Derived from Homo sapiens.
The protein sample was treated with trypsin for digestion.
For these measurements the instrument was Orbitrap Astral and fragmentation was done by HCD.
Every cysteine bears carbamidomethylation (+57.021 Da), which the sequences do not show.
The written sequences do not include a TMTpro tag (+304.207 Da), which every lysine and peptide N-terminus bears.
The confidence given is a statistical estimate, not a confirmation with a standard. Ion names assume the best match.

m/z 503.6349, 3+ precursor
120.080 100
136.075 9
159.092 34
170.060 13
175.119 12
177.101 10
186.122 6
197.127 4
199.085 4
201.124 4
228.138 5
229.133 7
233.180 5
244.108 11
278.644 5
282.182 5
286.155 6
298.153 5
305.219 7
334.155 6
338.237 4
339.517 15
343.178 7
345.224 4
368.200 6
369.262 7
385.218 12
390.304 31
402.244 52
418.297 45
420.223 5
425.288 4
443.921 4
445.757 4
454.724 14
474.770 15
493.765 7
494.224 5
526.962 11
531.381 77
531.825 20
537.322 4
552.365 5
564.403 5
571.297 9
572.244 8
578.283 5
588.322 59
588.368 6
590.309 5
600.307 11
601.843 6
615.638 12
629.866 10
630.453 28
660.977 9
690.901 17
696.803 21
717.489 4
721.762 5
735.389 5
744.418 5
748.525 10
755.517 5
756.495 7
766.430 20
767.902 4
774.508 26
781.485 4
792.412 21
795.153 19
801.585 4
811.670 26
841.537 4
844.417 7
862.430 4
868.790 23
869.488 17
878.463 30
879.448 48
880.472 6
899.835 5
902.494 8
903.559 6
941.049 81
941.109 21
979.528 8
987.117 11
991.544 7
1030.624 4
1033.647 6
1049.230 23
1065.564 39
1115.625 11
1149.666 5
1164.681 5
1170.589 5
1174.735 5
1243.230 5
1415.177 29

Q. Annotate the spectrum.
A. 175.119 y1 +R | 345.224 y3 +VA | 402.244 y4 +G | 588.322 y5 +W | 735.389 y6 +F | 368.200 y6^2+ | 792.412 y7 +G | 879.448 y8 +S | 418.297 b1 +L | 531.381 b2 +L | 630.453 b3 +V | 717.489 b4 +S | 774.508 b5 +G | 1164.681 b8 +FWG | 229.133 y2-17 | 385.218 y4-17 | 571.297 y5-17 | 286.155 y5-17^2+ | 862.430 y8-17 | 756.495 b5-18 | 903.559 b6-18 | 390.304 a1 | 244.108 WG internal | 334.155 FW internal | 343.178 WGV internal | 120.080 Imm-F | 159.092 Imm-W

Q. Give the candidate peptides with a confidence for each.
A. LLVSGFWGVAR
Estimated confidence: very high